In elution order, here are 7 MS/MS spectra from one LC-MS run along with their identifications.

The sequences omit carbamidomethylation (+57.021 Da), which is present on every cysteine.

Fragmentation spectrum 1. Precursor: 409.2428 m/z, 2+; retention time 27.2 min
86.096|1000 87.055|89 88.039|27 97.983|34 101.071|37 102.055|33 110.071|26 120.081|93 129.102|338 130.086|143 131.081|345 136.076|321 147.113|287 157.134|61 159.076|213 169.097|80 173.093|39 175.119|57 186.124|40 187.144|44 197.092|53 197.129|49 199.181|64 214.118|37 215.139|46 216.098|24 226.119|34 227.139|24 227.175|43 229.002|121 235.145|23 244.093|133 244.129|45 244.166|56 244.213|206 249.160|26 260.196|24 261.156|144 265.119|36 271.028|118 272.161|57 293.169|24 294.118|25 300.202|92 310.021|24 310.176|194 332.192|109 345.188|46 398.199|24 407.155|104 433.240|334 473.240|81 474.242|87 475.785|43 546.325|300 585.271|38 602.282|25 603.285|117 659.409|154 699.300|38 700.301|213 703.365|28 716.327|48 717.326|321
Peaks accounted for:
mz,ion
86.096,imm L/I
131.081,a2
129.102,y1-18
433.240,y4
546.325,y5
147.113,y1
159.076,b2
659.409,y6
261.156,y2
130.086,y1-17
332.192,y3
87.055,imm N
199.181,int(II-28)
272.161,b3
244.166,a3
197.129,int(IT-18)
215.139,int(IT)
244.129,y2-17
187.144,int(IT-28)
227.175,int(II)
173.093,int(TA)
Potential peptides:
1. SAIITANK (99%)
Elemental formula: C35H64N10O12
Bonds covered: 6 of 7
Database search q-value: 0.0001
Organism: Entamoeba histolytica

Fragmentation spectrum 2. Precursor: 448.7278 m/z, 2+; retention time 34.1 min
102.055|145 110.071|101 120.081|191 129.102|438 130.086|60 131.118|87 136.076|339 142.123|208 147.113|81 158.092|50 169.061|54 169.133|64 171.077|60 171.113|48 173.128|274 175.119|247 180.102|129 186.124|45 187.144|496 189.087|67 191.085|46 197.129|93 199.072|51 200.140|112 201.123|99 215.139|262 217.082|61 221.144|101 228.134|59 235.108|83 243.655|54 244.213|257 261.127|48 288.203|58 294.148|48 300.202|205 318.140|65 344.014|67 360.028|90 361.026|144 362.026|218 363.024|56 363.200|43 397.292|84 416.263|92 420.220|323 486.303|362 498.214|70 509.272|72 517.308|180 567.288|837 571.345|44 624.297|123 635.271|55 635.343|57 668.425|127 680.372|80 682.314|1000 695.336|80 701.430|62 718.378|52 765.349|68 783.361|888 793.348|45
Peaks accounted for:
mz,ion
682.314,y6
783.361,y7
567.288,y5
187.144,a2
420.220,y4
215.139,b2
175.119,y1
120.081,imm F
197.129,b2-18
765.349,y7-18
189.087,int(TS)
217.082,int(TD)
171.077,int(TS-18)
199.072,int(TD-18)
158.092,y1-17
363.200,y3
Potential peptides:
1. ITDFGTSR (99%)
Elemental formula: C38H61N11O14
Bonds covered: 6 of 7
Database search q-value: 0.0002

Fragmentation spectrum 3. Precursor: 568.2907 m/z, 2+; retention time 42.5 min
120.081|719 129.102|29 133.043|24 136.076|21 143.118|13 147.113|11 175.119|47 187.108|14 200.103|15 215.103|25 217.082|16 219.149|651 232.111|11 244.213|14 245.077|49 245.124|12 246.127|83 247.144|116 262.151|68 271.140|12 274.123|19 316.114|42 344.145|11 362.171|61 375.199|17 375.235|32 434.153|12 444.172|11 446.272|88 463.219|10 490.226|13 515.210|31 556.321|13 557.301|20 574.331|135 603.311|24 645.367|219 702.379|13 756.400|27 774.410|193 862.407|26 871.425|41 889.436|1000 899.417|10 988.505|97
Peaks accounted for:
mz,ion
889.436,y8
120.081,imm F
219.149,a2
645.367,y6
774.410,y7
574.331,y5
247.144,b2
988.505,y9
446.272,y4
262.151,y2
362.171,b3
245.077,int(DE)
175.119,y1
316.114,int(DEA)
871.425,y8-18
375.235,y3
756.400,y7-18
215.103,int(VD)
557.301,y5-17
217.082,int(DE-28)
200.103,int(AQ)
187.108,int(VD-28)
556.321,y5-18
245.124,y2-17
271.140,int(AQA)
444.172,int(DEAQ)
344.145,int(VDE)
Potential peptides:
1. FVDEAQAISR (99%)
Elemental formula: C49H78N14O17
Bonds covered: 9 of 9
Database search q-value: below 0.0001
Organism: Entamoeba histolytica
Likely also present: CLCVLDNNK (2+, m/z 568.27): y1 147.113, b2 274.123, y3 375.199, b3 434.153, y4 490.226, y5 603.311, y6 702.379, y7 862.407

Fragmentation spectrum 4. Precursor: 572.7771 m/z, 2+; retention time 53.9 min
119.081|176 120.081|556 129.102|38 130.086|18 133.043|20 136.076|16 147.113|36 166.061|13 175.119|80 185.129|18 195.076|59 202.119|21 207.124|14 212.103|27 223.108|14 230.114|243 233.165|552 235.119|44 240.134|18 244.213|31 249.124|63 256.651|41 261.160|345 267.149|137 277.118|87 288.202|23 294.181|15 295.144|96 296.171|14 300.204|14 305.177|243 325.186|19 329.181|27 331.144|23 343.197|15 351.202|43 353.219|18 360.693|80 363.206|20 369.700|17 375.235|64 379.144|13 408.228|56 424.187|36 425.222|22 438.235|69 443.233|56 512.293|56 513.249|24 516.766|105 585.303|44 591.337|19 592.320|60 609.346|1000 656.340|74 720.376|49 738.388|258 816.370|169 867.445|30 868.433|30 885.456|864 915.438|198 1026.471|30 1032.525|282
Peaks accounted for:
mz,ion
120.081,imm F
230.114,b2
915.438,y8
816.370,y7
656.340,y6
438.235,y4
585.303,y5
351.202,y3
129.102,y1-18
147.113,y1
1026.471,y9-17
329.181,b3
212.103,b2-18
513.249,y9-18(2+)
331.144,int(VCA)
202.119,a2
133.043,imm C(cam)
130.086,y1-17
294.181,y2
379.144,int(CAF)
Potential peptides:
1. TQVCAFSGFK (99%)
Elemental formula: C51H77N13O15S
Bonds covered: 8 of 9
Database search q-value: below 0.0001
Organism: Entamoeba histolytica
Likely also present: IFFEPHSIR (2+, m/z 573.31): y1 175.119, b2 261.160, y2 288.202, y3 375.235, b3 408.228, y4 512.293, y5 609.346, y6 738.388, y7 885.456, y8 1032.525

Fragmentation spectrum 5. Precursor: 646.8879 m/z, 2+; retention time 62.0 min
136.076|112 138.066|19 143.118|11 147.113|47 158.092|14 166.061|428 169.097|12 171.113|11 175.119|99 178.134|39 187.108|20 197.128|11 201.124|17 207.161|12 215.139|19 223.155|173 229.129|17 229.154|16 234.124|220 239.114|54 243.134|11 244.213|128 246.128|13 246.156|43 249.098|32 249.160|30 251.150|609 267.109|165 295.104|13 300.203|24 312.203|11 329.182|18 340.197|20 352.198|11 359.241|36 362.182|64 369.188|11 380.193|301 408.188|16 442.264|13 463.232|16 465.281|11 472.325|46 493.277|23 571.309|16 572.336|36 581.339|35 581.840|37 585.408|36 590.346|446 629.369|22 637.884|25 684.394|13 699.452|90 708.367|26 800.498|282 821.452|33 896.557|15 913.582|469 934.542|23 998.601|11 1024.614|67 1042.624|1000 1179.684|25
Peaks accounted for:
mz,ion
1042.624,y9
251.150,b2
913.582,y8
590.346,y10(2+)
380.193,b3
800.498,y7
223.155,a2
267.109,int(HE)
175.119,y1
699.452,y6
1024.614,y9-18
362.182,b3-18
239.114,int(HE-28)
472.325,y4
246.156,y2
581.840,y10-18(2+) M+1
585.408,y5
359.241,y3
581.339,y10-18(2+)
821.452,b7
249.098,int(HE-18)
708.367,b6
637.884,prec-18(2+)
1179.684,y10
934.542,b8
493.277,b4
215.139,int(LT)
329.182,int(LTN)
229.129,y2-17
896.557,y8-17
158.092,y1-17
442.264,int(LTNL)
243.134,int(EL)
352.198,a3
197.128,int(LT-18)
465.281,a4
Potential peptides:
1. IHELTNLLIAR (99%)
Elemental formula: C58H101N17O16
Bonds covered: 10 of 10
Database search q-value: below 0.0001
Organism: Entamoeba histolytica

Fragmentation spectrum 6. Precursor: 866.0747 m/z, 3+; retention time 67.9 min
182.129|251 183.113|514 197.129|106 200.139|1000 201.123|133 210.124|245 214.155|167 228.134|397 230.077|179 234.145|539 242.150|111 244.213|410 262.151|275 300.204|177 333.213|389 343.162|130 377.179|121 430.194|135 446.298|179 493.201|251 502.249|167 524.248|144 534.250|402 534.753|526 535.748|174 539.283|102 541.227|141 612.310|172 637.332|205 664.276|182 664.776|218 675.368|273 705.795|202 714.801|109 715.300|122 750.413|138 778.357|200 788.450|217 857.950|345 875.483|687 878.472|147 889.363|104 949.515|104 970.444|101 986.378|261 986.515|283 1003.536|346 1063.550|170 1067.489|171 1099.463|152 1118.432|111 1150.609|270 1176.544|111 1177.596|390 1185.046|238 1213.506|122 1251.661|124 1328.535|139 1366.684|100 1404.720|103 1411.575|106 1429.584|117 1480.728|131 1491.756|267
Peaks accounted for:
mz,ion
200.139,a2
875.483,y8
234.145,y2
183.113,int(SL-18)
228.134,b2
333.213,y3
1003.536,y9
986.515,y9-17
675.368,y6
1150.609,y10
986.378,b9-17
493.201,b9-18(2+)
210.124,b2-18
1185.046,y21(2+)
664.776,b12-17(2+)
788.450,y7
664.276,b12-18(2+)
230.077,int(ND)
446.298,y4
1099.463,b10-17
1328.535,b12-17
430.194,int(SLND)
201.123,int(SL)
1480.728,y13
343.162,int(IND)
1251.661,y11
1213.506,b11-17
715.300,b13-17(2+)
377.179,int(TFQ)
1429.584,b13-17
714.801,b13-18(2+)
889.363,b8
1366.684,y12
Potential peptides:
1. QVYGSCHGNINDTFQSLNDIVSK (99%)
Elemental formula: C110H170N32O39S
Bonds covered: 13 of 22
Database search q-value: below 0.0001
Organism: Entamoeba histolytica

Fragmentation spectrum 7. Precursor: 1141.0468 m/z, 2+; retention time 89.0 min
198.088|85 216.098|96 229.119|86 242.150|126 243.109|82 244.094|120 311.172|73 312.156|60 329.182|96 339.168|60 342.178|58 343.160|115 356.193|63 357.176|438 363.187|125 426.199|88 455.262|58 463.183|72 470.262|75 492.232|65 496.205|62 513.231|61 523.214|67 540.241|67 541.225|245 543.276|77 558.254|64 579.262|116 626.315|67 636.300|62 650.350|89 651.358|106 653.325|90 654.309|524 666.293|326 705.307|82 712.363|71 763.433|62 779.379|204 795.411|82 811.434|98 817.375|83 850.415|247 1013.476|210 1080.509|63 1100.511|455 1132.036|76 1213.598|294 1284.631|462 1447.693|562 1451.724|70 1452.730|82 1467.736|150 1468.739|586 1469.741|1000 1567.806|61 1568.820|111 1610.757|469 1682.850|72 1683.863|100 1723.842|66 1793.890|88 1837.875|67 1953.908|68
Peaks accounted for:
mz,ion
1447.693,y13
654.309,b6-17
1610.757,y14
1284.631,y12
1100.511,y10
666.293,y6
1213.598,y11
850.415,y8
541.225,b5-17
1013.476,y9
779.379,y7
363.187,y3
579.262,y5
343.160,int(LDN)
216.098,b2
329.182,b3
653.325,b6-18
426.199,b4-18
198.088,b2-18
817.375,b7-17
1132.036,prec-18(2+)
311.172,b3-18
540.241,b5-18
1837.875,y16
1723.842,y15
492.232,y4
558.254,b5
312.156,b3-17
Potential peptides:
1. QSLDNLYYALSYALSSESEK (99%)
Elemental formula: C101H153N23O37
Bonds covered: 16 of 19
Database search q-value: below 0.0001
Organism: Entamoeba histolytica
Likely also present: IDQLQNVPSYDELLNFLEK (2+, m/z 1139.59): b2 229.119, b3 357.176, b4 470.262, y5 650.350, b6 712.363, y6 763.433, b7 811.434, y12 1467.736

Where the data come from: Sample source (organism): Entamoeba histolytica HM-1:IMSS. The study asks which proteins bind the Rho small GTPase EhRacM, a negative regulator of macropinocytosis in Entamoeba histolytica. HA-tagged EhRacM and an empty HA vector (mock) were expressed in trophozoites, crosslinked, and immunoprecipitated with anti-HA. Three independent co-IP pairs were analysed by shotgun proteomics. Conditions of this sample: strain: HM-1:IMSS; material: trophozoites; genotype: HA-EhRacM overexpression; treatment: DSP crosslinking; medium: BIS medium; extract: anti-HA co-immunoprecipitation eluate. Proteins were subjected to digestion with trypsin. These spectra were measured on Orbitrap Fusion Lumos.